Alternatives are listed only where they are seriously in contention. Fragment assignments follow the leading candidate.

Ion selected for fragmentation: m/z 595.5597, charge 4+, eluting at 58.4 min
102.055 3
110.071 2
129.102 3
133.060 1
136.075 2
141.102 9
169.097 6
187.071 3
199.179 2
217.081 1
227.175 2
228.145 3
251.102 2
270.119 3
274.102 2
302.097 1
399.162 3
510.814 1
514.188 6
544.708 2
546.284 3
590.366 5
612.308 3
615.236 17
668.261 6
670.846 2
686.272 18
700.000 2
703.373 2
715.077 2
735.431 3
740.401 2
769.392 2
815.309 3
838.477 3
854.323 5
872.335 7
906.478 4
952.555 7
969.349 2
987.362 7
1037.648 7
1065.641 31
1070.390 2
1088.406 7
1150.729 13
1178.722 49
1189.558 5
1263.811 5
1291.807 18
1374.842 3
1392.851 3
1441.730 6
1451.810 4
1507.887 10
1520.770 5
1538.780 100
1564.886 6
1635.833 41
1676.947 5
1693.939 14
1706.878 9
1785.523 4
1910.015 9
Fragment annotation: 133.060 y1, 270.119 y2, 399.162 y3, 514.188 y4, 615.236 y5, 686.272 y6, 815.309 y7, 872.335 y8, 987.362 y9, 1088.406 y10, 544.708 y10^2, 228.145 b2, 612.308 b6, 740.401 b7, 952.555 b9, 1065.641 b10, 1178.722 b11, 1291.807 b12, 1392.851 b13, 1507.887 b14, 1693.939 b16, 668.261 y6-H2O, 854.323 y8-H2O, 969.349 y9-H2O, 1070.390 y10-H2O, 1374.842 b13-H2O, 838.477 b16-H2O^2, 1037.648 a10, 1150.729 a11, 1263.811 a12, 187.071 int DA, 199.179 int LI-CO, 217.081 int TD, 227.175 int LI, 274.102 int TDG, 302.097 int DGE, 102.055 imm E, 110.071 imm H
Peptide: ARPDATKVLIIITDGEATDEHN
Confidence: 99%
Theoretical neutral mass: 2378.2078 Da
Bonds covered: 16 of 21
Organism: Bos taurus

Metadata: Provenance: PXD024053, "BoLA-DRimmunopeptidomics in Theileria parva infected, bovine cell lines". The biological material was derived from Bos taurus. Keep in mind that nobody digested this sample with a protease before measuring it.